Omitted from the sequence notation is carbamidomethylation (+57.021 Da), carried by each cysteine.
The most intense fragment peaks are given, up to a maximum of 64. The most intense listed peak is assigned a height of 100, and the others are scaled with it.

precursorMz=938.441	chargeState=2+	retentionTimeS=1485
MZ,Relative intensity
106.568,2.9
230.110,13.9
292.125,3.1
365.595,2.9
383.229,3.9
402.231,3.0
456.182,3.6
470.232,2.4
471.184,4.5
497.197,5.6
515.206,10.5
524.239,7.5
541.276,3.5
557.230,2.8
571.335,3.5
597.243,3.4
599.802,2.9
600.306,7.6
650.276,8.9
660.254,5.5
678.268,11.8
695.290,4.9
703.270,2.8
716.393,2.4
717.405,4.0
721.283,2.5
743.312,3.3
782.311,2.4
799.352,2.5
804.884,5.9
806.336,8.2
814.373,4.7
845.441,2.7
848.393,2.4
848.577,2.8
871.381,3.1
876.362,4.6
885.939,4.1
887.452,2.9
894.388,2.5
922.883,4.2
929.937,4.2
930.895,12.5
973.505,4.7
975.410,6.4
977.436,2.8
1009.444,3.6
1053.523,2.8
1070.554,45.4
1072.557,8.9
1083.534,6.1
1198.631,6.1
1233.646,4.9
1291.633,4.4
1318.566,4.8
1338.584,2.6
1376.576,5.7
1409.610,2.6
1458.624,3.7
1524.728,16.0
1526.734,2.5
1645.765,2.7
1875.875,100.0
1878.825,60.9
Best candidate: SYTYYQPQEGSAVNLR
P(correct): 0.90
PTMs: none; Molecular formula: C83H122N22O28; Monoisotopic mass: 1874.8799 Da; Share of listed intensity explained: 49%; Bond coverage: 7 of 15; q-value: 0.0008; Protein: Uncharacterized protein (PDIGIT_LOCUS8724, A0A9W4UHY4); Protein positions: 225-240; Measured neutral mass: 1874.867 Da; Specificity: one end was not made by the enzyme
Annotation:
| m/z | ion |
|---|---|
| 1875.875 | prec |
| 1070.554 | y10 |
| 1524.728 | y13 |
| 678.268 | b5 |
| 515.206 | b4 |
| 650.276 | a5 |
| 806.336 | b6 |
| 1198.631 | y11 |
| 804.884 | y14-NH3^2+ |
| 497.197 | b4-H2O |
| 660.254 | b5-H2O |
| 973.505 | y9 |
| 929.937 | prec-NH3^2+ |
| 885.939 | y15-H2O^2+ |
| 599.802 | y11^2+ |
| 1053.523 | y10-NH3 |
| 845.441 | y8 |
| 716.393 | y7 |

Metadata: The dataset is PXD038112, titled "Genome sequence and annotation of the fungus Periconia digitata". This one is from Periconia digitata. Experimental condition: strain: Y3 (CNCM I-4278); material: mycelium. Enzymatic digestion was performed using trypsin. Spectrometer: timsTOF Pro.